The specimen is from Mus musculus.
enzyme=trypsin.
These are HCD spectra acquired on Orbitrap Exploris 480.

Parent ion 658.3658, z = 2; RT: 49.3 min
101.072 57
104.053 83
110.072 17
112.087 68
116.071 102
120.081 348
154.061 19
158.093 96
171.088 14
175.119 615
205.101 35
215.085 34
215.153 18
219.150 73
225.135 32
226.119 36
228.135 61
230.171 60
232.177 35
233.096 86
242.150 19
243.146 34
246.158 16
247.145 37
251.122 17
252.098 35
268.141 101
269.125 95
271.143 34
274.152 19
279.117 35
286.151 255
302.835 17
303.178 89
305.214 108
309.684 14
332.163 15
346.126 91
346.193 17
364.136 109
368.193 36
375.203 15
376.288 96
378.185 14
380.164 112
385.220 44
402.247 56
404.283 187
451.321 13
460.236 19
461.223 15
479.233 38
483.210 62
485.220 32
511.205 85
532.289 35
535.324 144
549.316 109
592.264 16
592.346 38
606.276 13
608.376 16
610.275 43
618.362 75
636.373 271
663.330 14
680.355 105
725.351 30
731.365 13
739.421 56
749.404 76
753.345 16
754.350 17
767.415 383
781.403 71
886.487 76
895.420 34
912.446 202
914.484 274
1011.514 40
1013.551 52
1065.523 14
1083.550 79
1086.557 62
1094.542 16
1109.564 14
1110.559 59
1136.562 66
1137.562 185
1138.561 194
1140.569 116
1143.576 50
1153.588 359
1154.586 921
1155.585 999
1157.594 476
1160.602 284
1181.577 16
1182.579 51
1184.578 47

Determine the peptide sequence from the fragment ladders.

Since the precursor at m/z 658.3658 has charge 2+, its neutral mass is 1314.717 Da.

With water plus a proton (19.018) as the starting point, the y ladder from the C-terminus reads:
y1 175.119: +156.101 = R
y2 303.178: +128.059 = Q
y3 402.247: +99.069 = V
y4 549.316: +147.069 = F
y5 680.355: +131.039 = M
y6 781.403: +101.048 = T
y7 912.446: +131.043 = M
Taking the last y ion from MH+ leaves 403.28 = V with the terminal +304.21

Start at 1.007 (a proton) and follow the b series from the N-terminus:
b1 404.283: +403.276 = V with the terminal +304.21
b2 535.324: +131.041 = M
b3 636.373: +101.049 = T
b4 767.415: +131.042 = M
b5 914.484: +147.069 = F
b6 1013.551: +99.067 = V
From the last b ion up to MH+ less water: 284.16 = tentatively Q + R, order unknown

This spectrum was matched to (tmtpro)-VMTMFVQR, which has a computed mass of 1314.711 Da.

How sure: almost certain, 99%
Fragment annotation: 175.12: y1, 303.18: y2, 402.25: y3, 549.32: y4, 680.36: y5, 781.40: y6, 912.45: y7, 404.28: b1, 535.32: b2, 636.37: b3, 767.42: b4, 914.48: b5, 1013.55: b6, 158.09: y1-NH3, 286.15: y2-NH3, 385.22: y3-NH3, 532.29: y4-NH3, 663.33: y5-NH3, 895.42: y7-NH3, 618.36: b3-H2O, 749.40: b4-H2O, 376.29: a1, 608.38: a3, 739.42: a4, 886.49: a5, 346.13: MTM-H2O internal, 364.14: MTM internal, 375.20: FVQ internal, 378.19: MFV internal, 380.16: TMF internal, 479.23: TMFV internal, 511.21: MTMF internal, 101.07: Q immonium, 104.05: M immonium, 112.09: R-NH3 immonium, 120.08: F immonium, 305.21: whole tag